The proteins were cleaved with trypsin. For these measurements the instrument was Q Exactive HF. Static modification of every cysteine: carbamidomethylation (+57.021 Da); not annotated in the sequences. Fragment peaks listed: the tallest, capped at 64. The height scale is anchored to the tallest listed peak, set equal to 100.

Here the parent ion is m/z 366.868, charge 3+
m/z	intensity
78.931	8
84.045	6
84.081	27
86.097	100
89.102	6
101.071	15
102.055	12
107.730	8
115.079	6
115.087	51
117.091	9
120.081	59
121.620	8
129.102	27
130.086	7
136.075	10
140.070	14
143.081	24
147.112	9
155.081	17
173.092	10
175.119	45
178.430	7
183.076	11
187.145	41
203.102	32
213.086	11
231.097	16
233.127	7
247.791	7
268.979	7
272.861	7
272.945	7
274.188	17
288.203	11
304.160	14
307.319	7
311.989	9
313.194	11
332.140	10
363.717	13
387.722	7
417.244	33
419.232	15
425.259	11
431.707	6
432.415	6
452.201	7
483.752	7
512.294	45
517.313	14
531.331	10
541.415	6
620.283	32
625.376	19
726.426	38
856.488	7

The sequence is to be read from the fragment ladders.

The precursor's neutral mass is 1097.582 Da, given m/z 366.868 and charge 3+.

y ladder, starting at 19.018 for water plus a proton, read from the C-terminus:
y1 175.119: +156.101 = R
y2 288.203: +113.084 = L/I
y3 425.259: +137.056 = H
y4 512.294: +87.035 = S
y5 625.376: +113.082 = L/I
y6 726.426: +101.050 = T
Mass difference, last y ion to MH+: 372.16 = tentatively W + W

These singly charged ions give only part of the sequence: [372.16 Da]TLSHLR. L is written for L/I.

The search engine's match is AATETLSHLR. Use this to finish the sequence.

AATE accounts for the 372.16 gap (calc. 372.164).
Whole peptide: calculated 1097.583 Da, measured 1097.582.

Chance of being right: 99%
Matched peaks: immonium E-H2O at 84.045, immonium L/I at 86.097, immonium E at 102.055, a2 at 115.087, b2 at 143.081, y1 at 175.119, y2 at 288.203, y5 2+ at 313.194, y6 2+ at 363.717, y7-H2O 2+ at 419.232, y3 at 425.259, y4 at 512.294, y5 at 625.376, y6 at 726.426